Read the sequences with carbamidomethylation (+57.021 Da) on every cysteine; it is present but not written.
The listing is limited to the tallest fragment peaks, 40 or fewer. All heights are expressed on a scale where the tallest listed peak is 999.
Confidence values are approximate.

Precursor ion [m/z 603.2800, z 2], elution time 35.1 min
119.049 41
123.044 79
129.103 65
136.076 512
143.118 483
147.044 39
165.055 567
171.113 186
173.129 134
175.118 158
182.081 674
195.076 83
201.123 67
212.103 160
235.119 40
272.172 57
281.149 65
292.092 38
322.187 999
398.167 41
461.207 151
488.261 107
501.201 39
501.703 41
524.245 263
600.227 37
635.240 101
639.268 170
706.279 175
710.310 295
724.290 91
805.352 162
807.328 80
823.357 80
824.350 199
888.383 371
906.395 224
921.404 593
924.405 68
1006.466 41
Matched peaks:
175.118: y1 +R
322.187: y2 +F
524.245: y4 +SD
639.268: y5 +D
710.310: y6 +A
824.350: y7 +N
921.404: y8 +P
461.207: y8²⁺
171.113: b2 +GL
807.328: y7-NH3
143.118: a2
212.103: NP internal
398.167: PNAD internal
600.227: PNADSD internal
Rank 1: GLNPNADSDFR
Confidence: 99%
PTMs: none | Formula: C50H76N16O19 | Precursor error: -1.5 ppm | Matched intensity: 49% | Organism: Homo sapiens | Precursor neutral mass: 1204.545 Da

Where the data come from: Sample species: Homo sapiens. Fragmentation | HCD.